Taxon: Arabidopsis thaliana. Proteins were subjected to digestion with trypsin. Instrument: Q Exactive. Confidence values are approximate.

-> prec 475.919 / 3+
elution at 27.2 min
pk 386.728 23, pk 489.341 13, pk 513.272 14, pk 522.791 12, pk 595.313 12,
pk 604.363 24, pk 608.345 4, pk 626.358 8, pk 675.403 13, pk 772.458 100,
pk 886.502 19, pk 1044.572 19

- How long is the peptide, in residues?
  Peptide length = 13 residues.

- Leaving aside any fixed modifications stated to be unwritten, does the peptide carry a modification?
  Nope.

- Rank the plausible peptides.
  AFYGTNPADTKLK
Reliability: 99%

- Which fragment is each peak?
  [(489.341, "y4"), (604.363, "y5"), (675.403, "y6"), (772.458, "y7"), (386.728, "y7(2+)"), (886.502, "y8"), (1044.572, "y10"), (522.791, "y10(2+)"), (595.313, "y11-H2O(2+)"), (513.272, "PADTK internal")]

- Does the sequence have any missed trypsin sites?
  Yes: after K11 (1 in all).

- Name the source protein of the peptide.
  Allene oxide synthase, chloroplastic (CYP74A, Q96242), residues 224 to 236 (not unique: other genes encoding it, 3).